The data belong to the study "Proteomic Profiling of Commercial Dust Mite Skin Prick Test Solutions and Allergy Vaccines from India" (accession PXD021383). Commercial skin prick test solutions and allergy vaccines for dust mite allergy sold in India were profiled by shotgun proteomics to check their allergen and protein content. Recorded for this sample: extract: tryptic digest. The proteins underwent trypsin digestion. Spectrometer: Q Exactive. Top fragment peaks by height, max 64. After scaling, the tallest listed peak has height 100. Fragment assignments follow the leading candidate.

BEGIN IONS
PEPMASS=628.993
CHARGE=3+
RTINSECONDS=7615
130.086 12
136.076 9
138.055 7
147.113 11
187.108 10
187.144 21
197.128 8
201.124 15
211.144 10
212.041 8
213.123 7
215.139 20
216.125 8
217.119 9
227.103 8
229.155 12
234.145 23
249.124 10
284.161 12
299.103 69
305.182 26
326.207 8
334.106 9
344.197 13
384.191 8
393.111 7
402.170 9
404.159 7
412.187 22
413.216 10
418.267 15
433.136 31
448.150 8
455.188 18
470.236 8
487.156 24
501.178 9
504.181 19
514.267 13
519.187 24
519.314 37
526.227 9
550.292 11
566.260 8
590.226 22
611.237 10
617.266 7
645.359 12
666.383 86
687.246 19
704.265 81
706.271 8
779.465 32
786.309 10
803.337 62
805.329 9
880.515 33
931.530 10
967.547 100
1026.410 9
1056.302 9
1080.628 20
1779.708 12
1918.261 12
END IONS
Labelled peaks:
mz,ion
147.113,y1
234.145,y2
305.182,y3
418.267,y4
519.314,y5
967.547,y9
1080.628,y10
334.106,b3
448.150,b5
519.187,b6
590.226,b7
704.265,b8
803.337,b9
130.086,y1-17
217.119,y2-17
201.124,y4-17(2+)
455.188,b6-64
501.178,b6-18
526.227,b7-64
687.246,b8-17
786.309,b9-17
187.144,int TI-28
197.128,int TI-18
215.139,int TI
136.076,Y immonium
Peptide: ADM[+15.9949]GGAANVLATIYTLASK with an M+2 precursor (0.99)
Modifications: oxidation on M3; Chemical formula: C81H135N21O28S; Calculated monoisotopic mass: 1881.9506 Da; Intensity explained: 50%; Bond coverage: 12 of 18; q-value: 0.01; Protein: Cytosol aminopeptidase (RDWZM_000653, A0A9Q0M995); Precursor neutral mass: 1883.957 Da (M+2 peak)